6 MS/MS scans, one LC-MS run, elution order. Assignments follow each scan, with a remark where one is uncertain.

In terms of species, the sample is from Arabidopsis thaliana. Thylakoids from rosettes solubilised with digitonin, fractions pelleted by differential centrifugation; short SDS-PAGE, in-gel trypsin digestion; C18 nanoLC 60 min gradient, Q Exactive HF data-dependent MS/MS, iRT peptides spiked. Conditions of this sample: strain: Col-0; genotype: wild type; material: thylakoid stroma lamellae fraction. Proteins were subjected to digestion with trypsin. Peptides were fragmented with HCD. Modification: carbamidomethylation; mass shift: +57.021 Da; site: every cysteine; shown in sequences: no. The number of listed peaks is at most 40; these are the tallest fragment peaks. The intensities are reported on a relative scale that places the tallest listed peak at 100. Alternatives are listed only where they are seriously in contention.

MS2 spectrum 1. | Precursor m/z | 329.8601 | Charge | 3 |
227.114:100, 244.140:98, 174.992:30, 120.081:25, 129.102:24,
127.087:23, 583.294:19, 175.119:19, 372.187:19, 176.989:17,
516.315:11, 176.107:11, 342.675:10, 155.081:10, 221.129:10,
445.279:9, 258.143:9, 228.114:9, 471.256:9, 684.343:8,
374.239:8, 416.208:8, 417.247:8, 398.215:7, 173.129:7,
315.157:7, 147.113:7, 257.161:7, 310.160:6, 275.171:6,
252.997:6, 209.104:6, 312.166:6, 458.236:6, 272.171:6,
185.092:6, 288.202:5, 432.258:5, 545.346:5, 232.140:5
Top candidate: KGDAVAAVQK isolated at M+1
Confidence in the match: 0.90
Monoisotopic mass: 985.5556 Da
Share of listed intensity explained: 18%
Precursor neutral mass: 986.558 Da (M+1 peak)
Identified fragments:
mz,ion
129.102,y1-18
147.113,y1
257.161,y2-18
258.143,y2-17
275.171,y2
372.187,b4
374.239,y3
445.279,y4
471.256,b5
516.315,y5

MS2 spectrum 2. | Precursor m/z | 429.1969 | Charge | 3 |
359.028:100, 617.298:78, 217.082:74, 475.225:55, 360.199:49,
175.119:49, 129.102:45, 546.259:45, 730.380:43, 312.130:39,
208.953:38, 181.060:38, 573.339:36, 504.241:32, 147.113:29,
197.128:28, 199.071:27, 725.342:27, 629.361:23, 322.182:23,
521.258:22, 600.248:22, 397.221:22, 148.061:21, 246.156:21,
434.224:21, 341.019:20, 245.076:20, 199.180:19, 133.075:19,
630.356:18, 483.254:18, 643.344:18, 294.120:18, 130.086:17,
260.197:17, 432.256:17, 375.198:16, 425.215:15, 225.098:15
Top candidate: DESSHIAAN[Deamidated]GQR
Confidence in the match: 0.99
Monoisotopic mass: 1284.5695 Da
Share of listed intensity explained: 42%
Precursor neutral mass: 1284.569 Da
Identified fragments:
mz,ion
175.119,y1
217.082,a2
245.076,b2
294.120,SSH-18 internal
312.130,SSH internal
360.199,y3
425.215,SSHI internal
434.224,y8^2
475.225,y4
521.258,y10^2
546.259,y5
617.298,y6
730.380,y7

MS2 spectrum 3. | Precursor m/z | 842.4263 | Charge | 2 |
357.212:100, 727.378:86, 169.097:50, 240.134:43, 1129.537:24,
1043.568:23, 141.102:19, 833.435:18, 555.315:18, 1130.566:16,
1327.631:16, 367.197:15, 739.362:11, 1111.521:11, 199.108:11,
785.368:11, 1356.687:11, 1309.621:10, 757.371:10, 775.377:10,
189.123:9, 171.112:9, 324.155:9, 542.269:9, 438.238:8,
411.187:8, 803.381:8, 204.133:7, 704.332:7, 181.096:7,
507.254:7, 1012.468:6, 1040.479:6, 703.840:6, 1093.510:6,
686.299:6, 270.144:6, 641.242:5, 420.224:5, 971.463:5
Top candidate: none found
Precursor neutral mass: 1682.838 Da

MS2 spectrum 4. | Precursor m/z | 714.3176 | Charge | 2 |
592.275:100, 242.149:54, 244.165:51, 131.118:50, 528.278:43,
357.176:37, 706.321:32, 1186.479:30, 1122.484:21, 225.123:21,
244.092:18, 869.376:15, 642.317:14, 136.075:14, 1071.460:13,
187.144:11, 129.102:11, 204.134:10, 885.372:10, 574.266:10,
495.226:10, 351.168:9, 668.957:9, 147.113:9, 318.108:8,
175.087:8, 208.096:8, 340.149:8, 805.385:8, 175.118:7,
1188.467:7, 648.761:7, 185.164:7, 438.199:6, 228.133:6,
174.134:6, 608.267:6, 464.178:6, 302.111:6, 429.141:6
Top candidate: LQDW[Oxidation]YNPGSM[Oxidation]GK
Confidence in the match: 0.75
Precursor neutral mass: 1426.621 Da
Identified fragments:
mz,ion
129.102,y1-18
136.075,imm Y
147.113,y1
204.134,y2
225.123,b2-17
242.149,b2
244.092,QD internal
318.108,DW[Oxidation] internal
340.149,b3-17
351.168,y3
357.176,b3
438.199,y4
495.226,y5
528.278,y6-64
574.266,y6-18
592.275,y6
642.317,y7-64
648.761,y11-18^2
706.321,y7
805.385,y8-64
869.376,y8
1071.460,y9
1122.484,y10-64
1186.479,y10

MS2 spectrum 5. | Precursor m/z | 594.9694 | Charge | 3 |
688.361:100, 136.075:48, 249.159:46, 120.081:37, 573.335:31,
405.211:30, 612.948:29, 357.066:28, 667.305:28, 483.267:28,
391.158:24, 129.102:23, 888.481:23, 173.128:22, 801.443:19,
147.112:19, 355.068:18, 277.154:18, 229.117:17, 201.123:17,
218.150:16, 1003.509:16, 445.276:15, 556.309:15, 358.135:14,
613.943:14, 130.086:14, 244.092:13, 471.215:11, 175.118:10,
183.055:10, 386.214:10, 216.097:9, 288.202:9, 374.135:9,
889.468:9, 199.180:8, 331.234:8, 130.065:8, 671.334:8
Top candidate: YLQFDLDSLDQNLAK
Confidence in the match: 0.50
Other candidates: YLQFDIDSLDQNLAK (0.50)
The sequence fits with Ile and with Leu.
Precursor neutral mass: 1781.886 Da
Identified fragments, taking the likeliest candidate:
mz,ion
120.081,imm F
129.102,y1-18
130.086,y1-17
136.075,imm Y
147.112,y1
201.123,y2-17
216.097,DQ-28 internal
218.150,y2
229.117,DL internal
244.092,DQ internal
249.159,a2
277.154,b2
331.234,y3
358.135,DQN internal
391.158,QFD internal
405.211,b3
445.276,y4
556.309,y5-17
573.335,y5
667.305,b5
671.334,y6-17
688.361,y6
801.443,y7
888.481,y8
1003.509,y9

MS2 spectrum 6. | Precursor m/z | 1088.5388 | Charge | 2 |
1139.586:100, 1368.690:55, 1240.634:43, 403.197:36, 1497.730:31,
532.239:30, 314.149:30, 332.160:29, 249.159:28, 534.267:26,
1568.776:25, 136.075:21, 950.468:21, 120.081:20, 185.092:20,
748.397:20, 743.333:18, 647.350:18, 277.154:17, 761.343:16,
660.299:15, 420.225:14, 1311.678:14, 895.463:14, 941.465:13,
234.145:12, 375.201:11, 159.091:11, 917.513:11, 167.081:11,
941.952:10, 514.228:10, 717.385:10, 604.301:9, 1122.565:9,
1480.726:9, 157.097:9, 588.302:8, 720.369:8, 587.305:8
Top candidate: LYPSFAEGATPFFTLNWSK
Confidence in the match: 0.99
Monoisotopic mass: 2175.0677 Da
Share of listed intensity explained: 85%
Precursor neutral mass: 2175.063 Da
Identified fragments:
mz,ion
120.081,imm F
136.075,imm Y
157.097,PS-28 internal
159.091,imm W
167.081,PS-18 internal
185.092,PS internal
234.145,y2
249.159,a2
277.154,b2
314.149,PSF-18 internal
332.160,PSF internal
403.197,y3-17
420.225,y3
532.239,PSFAE internal
534.267,y4
647.350,y5
720.369,PFFTLN internal
748.397,y6
895.463,y7
941.465,y17-18^2
941.952,y17-17^2
950.468,y17^2
1122.565,y9-17
1139.586,y9
1240.634,y10
1311.678,y11
1368.690,y12
1497.730,y13
1568.776,y14